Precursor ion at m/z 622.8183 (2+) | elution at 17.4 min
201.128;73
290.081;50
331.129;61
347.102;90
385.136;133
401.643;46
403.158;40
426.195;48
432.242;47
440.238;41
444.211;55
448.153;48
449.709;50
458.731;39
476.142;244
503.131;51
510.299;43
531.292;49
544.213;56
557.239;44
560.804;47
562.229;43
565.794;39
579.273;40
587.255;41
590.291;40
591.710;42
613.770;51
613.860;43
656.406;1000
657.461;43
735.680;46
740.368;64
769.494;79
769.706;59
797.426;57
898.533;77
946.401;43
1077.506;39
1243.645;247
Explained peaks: 656.406 -> y6, 476.142 -> b4, 347.102 -> b3, 769.494 -> y7, 898.533 -> y8, 290.081 -> int C(cam)E
Best hit: ADC(cam)EIPASLIR (good, 90%)
Formula: C52H89N15O18S | Monoisotopic mass: 1243.6231 Da | Species: Akkermansia muciniphila | Neutral mass: 1243.622 Da | Stretches of unproven order: A1-C3, P6-R11

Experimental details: Species sampled: Akkermansia muciniphila ATCC BAA-835. Digestion of the proteins employed trypsin. The spectra were recorded on timsTOF Pro.